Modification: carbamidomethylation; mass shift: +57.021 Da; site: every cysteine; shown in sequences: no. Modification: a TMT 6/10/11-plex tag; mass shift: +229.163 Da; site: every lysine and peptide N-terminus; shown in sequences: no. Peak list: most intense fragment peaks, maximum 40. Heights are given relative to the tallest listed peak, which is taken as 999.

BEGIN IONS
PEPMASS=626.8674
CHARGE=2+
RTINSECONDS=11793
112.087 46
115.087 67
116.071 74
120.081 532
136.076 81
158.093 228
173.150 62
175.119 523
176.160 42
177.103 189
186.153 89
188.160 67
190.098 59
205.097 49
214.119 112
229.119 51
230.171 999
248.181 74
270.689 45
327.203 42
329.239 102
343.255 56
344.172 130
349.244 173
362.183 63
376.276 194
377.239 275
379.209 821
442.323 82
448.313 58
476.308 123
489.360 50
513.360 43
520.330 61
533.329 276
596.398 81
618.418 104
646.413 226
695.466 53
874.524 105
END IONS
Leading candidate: FVGLIDGFR
Match probability: 99%
Theoretical neutral mass: 1251.7178 Da; Precursor error: +1.9 ppm; Bonds covered: 6 of 8; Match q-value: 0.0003; Organism: Emiliania huxleyi; Precursor neutral mass: 1251.720 Da; Order not fixed by the main ion series: I5-D6, G7-F8
What each peak is:
- R-NH3 immonium, 112.087
- F immonium, 120.081
- y1-NH3, 158.093
- y1, 175.119
- internal GF-CO, 177.103
- internal GF, 205.097
- internal ID, 229.119
- tag ion, 230.171
- a1, 349.244
- y3-NH3, 362.183
- b1, 377.239
- y3, 379.209
- a2, 448.313
- b2, 476.308
- b3, 533.329
- a4, 618.418
- b4, 646.413
- b6, 874.524

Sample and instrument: The specimen is from Emiliania huxleyi. The protease used was trypsin. Fragmentation: HCD; instrument: Q Exactive HF.